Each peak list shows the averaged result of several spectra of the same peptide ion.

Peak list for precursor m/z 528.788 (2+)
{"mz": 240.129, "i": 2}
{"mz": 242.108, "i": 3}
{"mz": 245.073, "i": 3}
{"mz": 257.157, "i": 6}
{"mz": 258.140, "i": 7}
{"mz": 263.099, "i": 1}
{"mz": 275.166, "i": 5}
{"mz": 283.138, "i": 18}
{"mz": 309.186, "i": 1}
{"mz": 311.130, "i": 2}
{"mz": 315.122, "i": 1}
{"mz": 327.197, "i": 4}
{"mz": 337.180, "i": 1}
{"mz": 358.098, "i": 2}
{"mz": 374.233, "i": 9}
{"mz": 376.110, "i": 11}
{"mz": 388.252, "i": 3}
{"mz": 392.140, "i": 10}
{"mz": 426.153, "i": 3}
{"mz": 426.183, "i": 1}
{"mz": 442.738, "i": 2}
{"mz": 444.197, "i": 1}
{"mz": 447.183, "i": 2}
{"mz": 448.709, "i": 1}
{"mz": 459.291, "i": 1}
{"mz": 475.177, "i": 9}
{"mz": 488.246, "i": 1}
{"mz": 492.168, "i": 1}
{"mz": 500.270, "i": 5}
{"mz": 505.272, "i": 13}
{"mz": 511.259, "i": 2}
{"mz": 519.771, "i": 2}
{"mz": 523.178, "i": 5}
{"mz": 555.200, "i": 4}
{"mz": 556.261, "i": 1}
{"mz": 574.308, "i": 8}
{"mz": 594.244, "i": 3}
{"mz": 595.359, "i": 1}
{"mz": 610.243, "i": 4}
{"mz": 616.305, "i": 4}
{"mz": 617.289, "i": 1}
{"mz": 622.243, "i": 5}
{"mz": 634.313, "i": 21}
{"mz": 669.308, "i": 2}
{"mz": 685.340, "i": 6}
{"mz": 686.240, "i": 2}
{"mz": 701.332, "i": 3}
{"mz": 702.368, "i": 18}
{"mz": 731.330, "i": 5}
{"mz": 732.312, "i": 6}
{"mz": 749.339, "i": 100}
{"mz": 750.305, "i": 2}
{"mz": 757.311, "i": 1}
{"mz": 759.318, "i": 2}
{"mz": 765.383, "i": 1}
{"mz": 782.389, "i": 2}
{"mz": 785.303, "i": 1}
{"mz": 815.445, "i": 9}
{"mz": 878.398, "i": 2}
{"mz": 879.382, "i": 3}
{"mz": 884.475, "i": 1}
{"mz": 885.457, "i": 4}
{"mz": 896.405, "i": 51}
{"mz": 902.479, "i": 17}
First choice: GPSLQDALQK (99%)
Modifications: none
Elemental formula: C45H77N13O16
Monoisotopic mass: 1055.5611 Da
Stretches of unproven order: Q9-K10
Labelled peaks: b3 (242.108) | y2-18 (257.157) | y2-17 (258.140) | y2 (275.166) | internal-QDA (315.122) | b4-18 (337.180) | y3 (388.252) | y8-18^2 (442.738) | internal-SLQD (444.197) | y4 (459.291) | y9^2 (500.270) | precursor-18^2 (519.771) | y5 (574.308) | b7 (669.308) | y6-17 (685.340) | y6 (702.368) | b8 (782.389) | y7 (815.445) | y8-18 (884.475) | y8-17 (885.457) | y8 (902.479)

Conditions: The sample comes from Zea mays. MS/MS fragmentation: CID.